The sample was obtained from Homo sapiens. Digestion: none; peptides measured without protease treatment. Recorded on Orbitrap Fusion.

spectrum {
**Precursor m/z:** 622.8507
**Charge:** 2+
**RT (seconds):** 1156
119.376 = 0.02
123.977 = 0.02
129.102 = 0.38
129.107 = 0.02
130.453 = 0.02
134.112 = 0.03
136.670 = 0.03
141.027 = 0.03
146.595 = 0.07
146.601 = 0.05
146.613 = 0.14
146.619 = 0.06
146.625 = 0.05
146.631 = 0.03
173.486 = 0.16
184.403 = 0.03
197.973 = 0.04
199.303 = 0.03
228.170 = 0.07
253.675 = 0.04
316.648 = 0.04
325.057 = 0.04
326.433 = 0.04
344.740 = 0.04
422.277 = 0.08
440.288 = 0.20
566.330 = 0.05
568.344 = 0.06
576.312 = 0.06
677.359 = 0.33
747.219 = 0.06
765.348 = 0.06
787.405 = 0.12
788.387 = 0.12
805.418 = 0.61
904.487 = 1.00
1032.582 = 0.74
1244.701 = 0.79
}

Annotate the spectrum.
[(576.312, "y5"), (677.359, "y6 +T"), (805.418, "y7 +Q"), (904.487, "y8 +V"), (1032.582, "y9 +K"), (566.330, "y10++ +V"), (440.288, "b4"), (568.344, "b5 +Q"), (787.405, "y7-H2O"), (788.387, "y7-NH3"), (422.277, "b4-H2O"), (1244.701, "prec"), (228.170, "int VK")]

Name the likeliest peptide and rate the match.
[Acetyl]-AVKVQTTKRGD [99%]